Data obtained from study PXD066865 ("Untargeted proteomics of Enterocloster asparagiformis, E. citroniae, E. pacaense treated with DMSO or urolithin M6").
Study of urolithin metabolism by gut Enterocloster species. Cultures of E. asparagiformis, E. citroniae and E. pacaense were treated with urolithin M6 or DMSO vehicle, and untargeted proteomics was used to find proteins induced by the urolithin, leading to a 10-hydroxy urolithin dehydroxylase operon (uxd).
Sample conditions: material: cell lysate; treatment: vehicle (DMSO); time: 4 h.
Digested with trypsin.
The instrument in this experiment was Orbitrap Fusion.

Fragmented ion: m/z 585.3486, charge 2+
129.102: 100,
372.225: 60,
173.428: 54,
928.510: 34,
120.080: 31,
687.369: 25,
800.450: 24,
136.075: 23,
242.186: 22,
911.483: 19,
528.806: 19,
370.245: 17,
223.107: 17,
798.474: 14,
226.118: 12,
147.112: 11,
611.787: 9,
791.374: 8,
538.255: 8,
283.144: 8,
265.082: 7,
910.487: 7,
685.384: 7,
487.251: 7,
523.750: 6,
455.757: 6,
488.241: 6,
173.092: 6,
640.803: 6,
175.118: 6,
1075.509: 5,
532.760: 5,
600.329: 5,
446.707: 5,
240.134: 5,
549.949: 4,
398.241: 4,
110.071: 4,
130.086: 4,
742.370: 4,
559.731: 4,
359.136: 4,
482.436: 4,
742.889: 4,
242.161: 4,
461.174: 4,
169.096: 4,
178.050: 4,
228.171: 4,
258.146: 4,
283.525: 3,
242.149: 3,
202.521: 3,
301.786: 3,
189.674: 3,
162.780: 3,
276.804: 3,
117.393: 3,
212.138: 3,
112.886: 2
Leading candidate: IKQISIDPQK
Match confidence: 0.99
Mass error: +0.9 ppm
Explained intensity: 56%
Bond coverage: 8 of 9
Source protein: Polyribonucleotide nucleotidyltransferase (pnp, A0ABV2G450)
Organism: Enterocloster citroniae
Observed mass: 1168.683 Da
Order not shown by the fragments: P8-Q9
What each peak is:
y1-H2O 129.102
y3 372.225
y8 928.510
y6 687.369
y7 800.450
b2 242.186
y8-NH3 911.483
y9^2 528.806
b3 370.245
b7 798.474
int PQ 226.118
y1 147.112
y4 487.251
y8-H2O^2 455.757
y5 600.329
y1-NH3 130.086
y2-NH3 258.146
int QI 242.149